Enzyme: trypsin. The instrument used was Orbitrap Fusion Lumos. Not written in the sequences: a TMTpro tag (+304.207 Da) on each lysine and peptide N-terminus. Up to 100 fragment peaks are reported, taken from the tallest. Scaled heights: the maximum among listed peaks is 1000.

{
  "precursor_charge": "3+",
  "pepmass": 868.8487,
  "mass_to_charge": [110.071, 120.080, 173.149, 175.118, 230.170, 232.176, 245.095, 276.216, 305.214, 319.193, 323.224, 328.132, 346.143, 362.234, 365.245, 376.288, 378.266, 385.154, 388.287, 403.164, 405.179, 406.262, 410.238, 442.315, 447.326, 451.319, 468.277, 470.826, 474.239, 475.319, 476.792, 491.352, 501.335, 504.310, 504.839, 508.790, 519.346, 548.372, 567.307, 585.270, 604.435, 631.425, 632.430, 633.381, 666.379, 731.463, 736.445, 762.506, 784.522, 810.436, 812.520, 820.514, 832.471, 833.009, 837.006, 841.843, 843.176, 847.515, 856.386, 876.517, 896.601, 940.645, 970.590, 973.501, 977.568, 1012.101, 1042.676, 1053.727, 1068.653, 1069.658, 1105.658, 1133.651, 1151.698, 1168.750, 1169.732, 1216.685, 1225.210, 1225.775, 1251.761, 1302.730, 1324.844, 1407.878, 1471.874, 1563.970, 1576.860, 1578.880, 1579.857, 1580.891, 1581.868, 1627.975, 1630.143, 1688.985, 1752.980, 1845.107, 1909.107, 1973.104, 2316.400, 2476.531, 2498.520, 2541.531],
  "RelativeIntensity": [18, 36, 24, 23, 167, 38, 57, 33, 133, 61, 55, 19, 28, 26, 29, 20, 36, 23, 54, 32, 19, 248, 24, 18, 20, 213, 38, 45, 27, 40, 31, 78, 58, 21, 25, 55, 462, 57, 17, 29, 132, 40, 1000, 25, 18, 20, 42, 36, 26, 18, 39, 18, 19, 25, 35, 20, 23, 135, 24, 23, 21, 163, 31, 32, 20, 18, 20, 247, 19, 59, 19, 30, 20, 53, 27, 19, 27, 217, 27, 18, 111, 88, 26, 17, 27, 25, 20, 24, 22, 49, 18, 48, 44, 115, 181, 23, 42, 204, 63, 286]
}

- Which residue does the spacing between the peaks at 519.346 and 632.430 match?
  The step is 113.084; leucine or isoleucine (L/I) has residue mass 113.084 and matches it.

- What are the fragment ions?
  [(245.095, "PM[+15.9949] internal"), (305.214, "whole tag"), (328.132, "PM[+15.9949]T-H2O internal"), (346.143, "PM[+15.9949]T internal"), (378.266, "a1"), (403.164, "PM[+15.9949]TG internal"), (405.179, "M[+15.9949]TGV internal"), (406.262, "b1"), (442.315, "y2 2+"), (451.319, "y1"), (470.826, "y3 2+"), (491.352, "a2"), (501.335, "b2-H2O"), (519.346, "b2"), (604.435, "a3"), (632.430, "b3"), (736.445, "y8 2+"), (812.520, "b5-CH4SO"), (847.515, "p-CH4SO 3+"), (876.517, "b5"), (940.645, "y3"), (970.590, "b7-CH4SO"), (977.568, "b6"), (1053.727, "y4"), (1069.658, "b8-CH4SO"), (1105.658, "a8"), (1133.651, "b8"), (1168.750, "y5"), (1216.685, "b9-CH4SO"), (1225.775, "y6"), (1324.844, "y7"), (1407.878, "y8-CH4SO"), (1471.874, "y8"), (1563.970, "y10-CH4SO"), (1627.975, "y10"), (1909.107, "y13-CH4SO"), (1973.104, "y13")]

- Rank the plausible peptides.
  TLLPM[+15.9949]TGVM[+15.9949]VGDIGKK
Confidence: 0.99

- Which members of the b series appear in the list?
  b1, b2, b3, b5, b6 and b8.

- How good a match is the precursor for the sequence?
  The calculated value is m/z 868.8477, and the resulting error is +1.2 ppm.